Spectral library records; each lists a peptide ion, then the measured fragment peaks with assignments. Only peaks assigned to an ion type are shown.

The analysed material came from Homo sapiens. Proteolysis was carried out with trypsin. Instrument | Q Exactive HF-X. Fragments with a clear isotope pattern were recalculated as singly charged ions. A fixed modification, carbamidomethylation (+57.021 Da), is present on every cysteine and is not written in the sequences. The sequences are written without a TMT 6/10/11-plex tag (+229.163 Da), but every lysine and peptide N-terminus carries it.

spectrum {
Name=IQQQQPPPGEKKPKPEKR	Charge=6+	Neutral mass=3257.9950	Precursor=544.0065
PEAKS
* 101.071  14 <immonium Q>
* 175.119  6 <y1>
* 230.171  50 <whole tag>
* 315.260  9 <a1>
* 343.255  30 <b1>
* 471.315  35 <b2>
* 532.378  8 <y2>
* 571.377  4 <a3>
* 599.373  22 <b3>
* 727.431  9 <b4>
* 1212.782  4 <y6>
* 2113.369  6 <y10>
* 2193.397  7 <y11-NH3>
* 2210.420  73 <y11>
* 2290.453  10 <y12-NH3>
* 2307.473  100 <y12>
* 2404.526  27 <y13>
* 2515.560  17 <y14-NH3>
}
Posterior probability: 99%

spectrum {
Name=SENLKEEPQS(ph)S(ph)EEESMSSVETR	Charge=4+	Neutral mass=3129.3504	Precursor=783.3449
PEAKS
* 101.071  6 <immonium Q>
* 102.055  19 <immonium E>
* 104.053  9 <immonium M>
* 158.093  5 <y1-NH3>
* 175.119  14 <y1>
* 199.108  6 <internal-EP-CO>
* 226.119  11 <internal-PQ>
* 227.103  7 <internal-EP>
* 230.171  30 <whole tag>
* 241.083  18 <internal-EE-H2O>
* 259.093  6 <internal-EE>
* 276.168  25 <y2>
* 405.211  9 <y3>
* 504.279  7 <y4>
* 560.290  6 <b3>
* 591.311  15 <y5>
* 678.344  33 <y6>
* 809.384  10 <y7>
* 896.417  16 <y8>
* 1025.459  7 <y9>
* 1030.633  22 <b5>
* 1131.681  6 <a6>
* 1159.676  29 <b6>
* 1260.724  20 <a7>
* 1288.719  100 <b7>
* 1385.774  6 <b8>
* 1485.838  7 <a9>
* 1495.814  4 <b9-H2O>
* 1513.831  26 <b9>
}
Posterior probability: 99%